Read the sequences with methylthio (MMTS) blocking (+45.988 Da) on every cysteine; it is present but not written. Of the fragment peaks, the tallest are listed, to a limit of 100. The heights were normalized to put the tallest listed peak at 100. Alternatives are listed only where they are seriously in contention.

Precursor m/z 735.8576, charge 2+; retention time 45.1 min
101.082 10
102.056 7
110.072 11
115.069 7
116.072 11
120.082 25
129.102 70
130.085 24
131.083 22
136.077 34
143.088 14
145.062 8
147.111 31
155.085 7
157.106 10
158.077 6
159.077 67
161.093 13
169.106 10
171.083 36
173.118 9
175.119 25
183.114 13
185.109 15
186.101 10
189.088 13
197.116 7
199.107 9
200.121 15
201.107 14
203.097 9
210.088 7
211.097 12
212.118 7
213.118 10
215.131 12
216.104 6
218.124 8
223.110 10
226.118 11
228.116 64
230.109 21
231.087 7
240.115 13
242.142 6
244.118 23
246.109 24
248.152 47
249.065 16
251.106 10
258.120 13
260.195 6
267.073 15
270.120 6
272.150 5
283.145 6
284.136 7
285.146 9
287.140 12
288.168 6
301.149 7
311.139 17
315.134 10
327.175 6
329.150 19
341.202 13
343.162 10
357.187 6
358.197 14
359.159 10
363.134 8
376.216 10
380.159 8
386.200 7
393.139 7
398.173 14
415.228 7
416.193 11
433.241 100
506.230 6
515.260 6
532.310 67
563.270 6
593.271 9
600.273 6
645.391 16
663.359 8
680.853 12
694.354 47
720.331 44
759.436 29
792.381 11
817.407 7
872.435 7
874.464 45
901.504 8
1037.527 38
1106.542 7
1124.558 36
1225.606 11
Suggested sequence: TGSTSYDNIVGQTK
Confidence in the match: high
Lower-ranked matches: none in contention
Matched intensity: 40% | Backbone bonds with an ion: 11 of 13 | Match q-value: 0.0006 | Species: Solanum tuberosum | Neutral mass: 1469.701 Da | Residues whose order the peaks leave open: T1-G2, Q12-T13
Peak assignments: 147.11 y(1) | 376.22 y(3) | 433.24 y(4) | 532.31 y(5) | 645.39 y(6) | 759.44 y(7) | 874.46 y(8) | 1037.53 y(9) | 1124.56 y(10) | 1225.61 y(11) | 159.08 b(2) | 246.11 b(3) | 129.10 y(1)-H2O | 130.09 y(1)-NH3 | 415.23 y(4)-H2O | 1106.54 y(10)-H2O | 329.15 b(4)-H2O | 131.08 a(2) | 343.16 int(DNI) | 393.14 int(YDN) | 136.08 imm. Y

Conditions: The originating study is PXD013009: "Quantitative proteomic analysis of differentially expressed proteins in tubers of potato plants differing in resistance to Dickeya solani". This one is from Solanum tuberosum. The sample: material: tuber tissue. Enzyme used for proteolysis: trypsin. Mass spectrometer: Q Exactive.